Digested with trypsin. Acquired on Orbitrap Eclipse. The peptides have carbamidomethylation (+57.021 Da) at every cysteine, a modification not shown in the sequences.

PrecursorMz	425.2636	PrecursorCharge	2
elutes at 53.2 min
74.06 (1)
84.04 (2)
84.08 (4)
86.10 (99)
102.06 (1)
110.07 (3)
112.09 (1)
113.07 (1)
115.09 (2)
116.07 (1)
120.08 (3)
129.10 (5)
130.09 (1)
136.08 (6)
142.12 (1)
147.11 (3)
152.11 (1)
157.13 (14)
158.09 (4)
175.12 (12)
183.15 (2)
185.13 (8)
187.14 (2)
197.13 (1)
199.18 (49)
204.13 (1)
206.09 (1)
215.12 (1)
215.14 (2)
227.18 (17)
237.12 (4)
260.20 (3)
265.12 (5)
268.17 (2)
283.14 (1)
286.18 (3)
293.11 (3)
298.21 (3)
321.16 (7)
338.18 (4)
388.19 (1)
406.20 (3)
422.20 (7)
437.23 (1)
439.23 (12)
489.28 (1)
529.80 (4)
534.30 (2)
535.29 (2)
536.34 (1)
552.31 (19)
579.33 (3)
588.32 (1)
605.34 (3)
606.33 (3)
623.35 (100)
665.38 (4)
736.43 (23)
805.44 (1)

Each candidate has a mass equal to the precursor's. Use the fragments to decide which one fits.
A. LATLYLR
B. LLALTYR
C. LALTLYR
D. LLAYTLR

Final answer: B, LLALTYR. Matches among the b and y ions: 4 for A, 8 for B, 6 for C and 6 for D.

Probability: 99%
Ion assignments: 74.06 (imm. T), 86.10 (imm. L/I), 112.09 (imm. R-NH3), 136.08 (imm. Y), 157.13 (internal LA-CO), 158.09 (y1-NH3+), 175.12 (y1+), 185.13 (internal LA), 187.14 (internal LT-CO), 197.13 (internal LT-H2O), 199.18 (a2+), 215.14 (internal LT), 227.18 (b2+), 237.12 (internal TY-CO), 265.12 (internal TY), 268.17 (internal ALT-H2O), 286.18 (internal ALT), 298.21 (b3+), 321.16 (y2-NH3+), 338.18 (y2+), 422.20 (y3-NH3+), 439.23 (y3+), 534.30 (y4-H2O+), 535.29 (y4-NH3+), 552.31 (y4+), 605.34 (y5-H2O+), 606.33 (y5-NH3+), 623.35 (y5+), 736.43 (y6+)